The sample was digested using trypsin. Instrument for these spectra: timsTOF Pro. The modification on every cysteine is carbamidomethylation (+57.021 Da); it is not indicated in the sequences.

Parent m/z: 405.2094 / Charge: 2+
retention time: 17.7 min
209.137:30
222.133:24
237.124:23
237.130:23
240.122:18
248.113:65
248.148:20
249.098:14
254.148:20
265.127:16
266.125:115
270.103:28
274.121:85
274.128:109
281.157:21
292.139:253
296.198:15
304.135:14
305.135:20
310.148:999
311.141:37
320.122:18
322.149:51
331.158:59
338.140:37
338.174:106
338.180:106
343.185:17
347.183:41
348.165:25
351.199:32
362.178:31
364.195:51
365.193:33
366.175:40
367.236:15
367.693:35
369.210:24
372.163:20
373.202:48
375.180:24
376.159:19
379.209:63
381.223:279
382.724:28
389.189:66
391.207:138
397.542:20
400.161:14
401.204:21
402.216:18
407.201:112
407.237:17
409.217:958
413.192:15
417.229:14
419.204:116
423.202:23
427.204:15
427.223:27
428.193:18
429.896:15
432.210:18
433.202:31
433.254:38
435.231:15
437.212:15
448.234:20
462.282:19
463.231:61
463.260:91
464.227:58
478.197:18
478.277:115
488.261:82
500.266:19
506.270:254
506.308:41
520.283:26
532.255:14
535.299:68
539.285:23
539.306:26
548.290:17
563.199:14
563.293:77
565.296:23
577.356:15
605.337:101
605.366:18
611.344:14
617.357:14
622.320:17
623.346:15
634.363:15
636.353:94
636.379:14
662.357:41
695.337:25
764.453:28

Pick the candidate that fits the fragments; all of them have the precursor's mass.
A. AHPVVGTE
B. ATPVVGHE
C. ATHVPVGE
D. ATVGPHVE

C, i.e. ATHVPVGE. Matched fragment ions of the b and y series: 2 for A, 2 for B, 7 for C and 2 for D.

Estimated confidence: 95%
Fragment annotation: {"PVG internal": 254.15, "b(3)-H2O": 292.14, "VPV internal": 296.20, "b(3)": 310.15, "THV internal": 338.18, "a(4)": 381.22, "b(4)-H2O": 391.21, "y(4)": 401.20, "b(4)": 409.22, "HVPV internal": 433.25, "THVP internal": 435.23, "a(5)": 478.28, "b(5)-H2O": 488.26, "y(5)": 500.27, "b(5)": 506.27, "b(6)": 605.34, "a(7)": 634.36, "b(7)": 662.36}